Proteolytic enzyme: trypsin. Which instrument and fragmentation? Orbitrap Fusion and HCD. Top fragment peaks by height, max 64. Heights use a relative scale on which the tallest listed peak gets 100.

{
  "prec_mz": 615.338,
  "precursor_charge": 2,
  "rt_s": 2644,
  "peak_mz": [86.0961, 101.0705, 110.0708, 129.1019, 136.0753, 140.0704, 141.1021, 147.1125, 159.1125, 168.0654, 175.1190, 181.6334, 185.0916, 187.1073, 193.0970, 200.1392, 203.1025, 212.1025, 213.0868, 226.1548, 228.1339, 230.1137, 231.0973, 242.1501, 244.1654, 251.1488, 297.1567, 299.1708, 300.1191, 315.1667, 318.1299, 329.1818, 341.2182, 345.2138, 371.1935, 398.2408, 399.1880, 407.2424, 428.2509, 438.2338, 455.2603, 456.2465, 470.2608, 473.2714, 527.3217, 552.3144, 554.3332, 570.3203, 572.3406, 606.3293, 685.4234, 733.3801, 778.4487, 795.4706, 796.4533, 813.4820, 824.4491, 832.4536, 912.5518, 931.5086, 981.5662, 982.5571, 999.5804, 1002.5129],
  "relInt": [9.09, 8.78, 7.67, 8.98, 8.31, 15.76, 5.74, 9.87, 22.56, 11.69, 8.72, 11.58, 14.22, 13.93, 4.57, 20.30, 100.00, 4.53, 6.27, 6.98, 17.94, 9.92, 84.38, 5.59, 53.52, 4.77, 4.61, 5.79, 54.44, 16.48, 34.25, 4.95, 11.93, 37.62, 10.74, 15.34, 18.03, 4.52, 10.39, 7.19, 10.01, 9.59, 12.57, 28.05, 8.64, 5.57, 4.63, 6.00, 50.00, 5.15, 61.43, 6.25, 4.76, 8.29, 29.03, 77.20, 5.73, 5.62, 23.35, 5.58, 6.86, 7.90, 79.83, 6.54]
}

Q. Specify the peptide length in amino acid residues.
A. 11 residues in total.

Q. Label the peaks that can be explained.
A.
- 147.11: y1 +K
- 244.17: y2 +P
- 345.21: y3 +T
- 473.27: y4 +Q
- 572.34: y5 +V
- 685.42: y6 +L
- 813.48: y7 +Q
- 407.24: y7²⁺
- 912.55: y8 +V
- 999.58: y9 +S
- 231.10: b2 +TE
- 318.13: b3 +S
- 129.10: y1-H2O
- 226.15: y2-H2O
- 455.26: y4-H2O
- 456.25: y4-NH3
- 554.33: y5-H2O
- 795.47: y7-H2O
- 796.45: y7-NH3
- 398.24: y7-H2O²⁺
- 981.57: y9-H2O
- 982.56: y9-NH3
- 213.09: b2-H2O
- 300.12: b3-H2O
- 399.19: b4-H2O
- 203.10: a2
- 606.33: p-H2O²⁺
- 159.11: int. SV-CO
- 187.11: int. SV
- 200.14: int. VQ-CO
- 212.10: int. QT-H2O
- 228.13: int. VQ
- 230.11: int. QT
- 242.15: int. QL
- 297.16: int. SVQ-H2O
- 315.17: int. SVQ
- 329.18: int. VQT
- 341.22: int. VQL
- 428.25: int. SVQL
- 86.10: immonium L/I
- 101.07: immonium Q

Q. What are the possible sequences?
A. TESVQLVQTPK, 0.99

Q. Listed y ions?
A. y1, y2, y3, y4, y5, y6, y7, y8 and y9.

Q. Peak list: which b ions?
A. b2 and b3.

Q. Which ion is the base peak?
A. The peak at m/z 203.1025 is assigned to a2, which represents the first 2 residues (TE), charge 1+, minus CO.

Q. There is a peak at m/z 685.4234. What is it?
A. The m/z 685.4234 peak is y6, meaning the last 6 residues (LVQTPK), charge 1+.